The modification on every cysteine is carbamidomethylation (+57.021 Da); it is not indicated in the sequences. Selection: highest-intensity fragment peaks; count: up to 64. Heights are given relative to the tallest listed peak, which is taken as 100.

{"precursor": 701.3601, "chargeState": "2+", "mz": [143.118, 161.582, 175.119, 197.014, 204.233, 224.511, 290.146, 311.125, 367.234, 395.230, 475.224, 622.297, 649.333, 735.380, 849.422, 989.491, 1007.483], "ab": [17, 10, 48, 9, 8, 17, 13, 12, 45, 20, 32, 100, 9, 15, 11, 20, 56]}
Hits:
#1 (-17.03)-QLGLGTNIFNADR	0.99
Modified residues: cyclisation to pyroglutamate on the N-terminus
Theoretical neutral mass: 1400.7048 Da
Precursor mass error: +0.6 ppm
Intensity explained: 79%
Backbone bonds with an ion: 7 of 12
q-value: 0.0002
Source protein: Plasma membrane ATPase (BJF96_g5017, A0A2J8C3N6)
Location: 576-588
Species: Verticillium dahliae
Precursor neutral mass: 1400.706 Da
Order not shown by the fragments: Q1-L4, G5-T6, N10-A11
Peak assignments: 175.119 is y1+ | 290.146 is y2+ | 475.224 is y4+ | 622.297 is y5+ | 735.380 is y6+ | 849.422 is y7+ | 1007.483 is y9+ | 395.230 is b4+ | 649.333 is b7-H2O+ | 367.234 is a4+

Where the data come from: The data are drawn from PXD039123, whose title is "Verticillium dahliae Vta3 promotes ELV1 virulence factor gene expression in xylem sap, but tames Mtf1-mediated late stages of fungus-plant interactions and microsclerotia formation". Sample organism: Verticillium dahliae JR2. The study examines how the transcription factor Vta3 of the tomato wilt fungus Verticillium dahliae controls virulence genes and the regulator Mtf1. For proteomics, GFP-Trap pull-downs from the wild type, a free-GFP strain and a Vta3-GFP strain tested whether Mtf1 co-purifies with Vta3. Sample conditions: strain: JR2; material: mycelium; medium: potato dextrose medium; time: 5 days growth; extract: GFP-Trap pull-down eluate. Cleavage enzyme: trypsin. For these measurements the instrument was Q Exactive HF. Processing: isotope clusters collapsed and converted to charge 1; other peaks left as measured.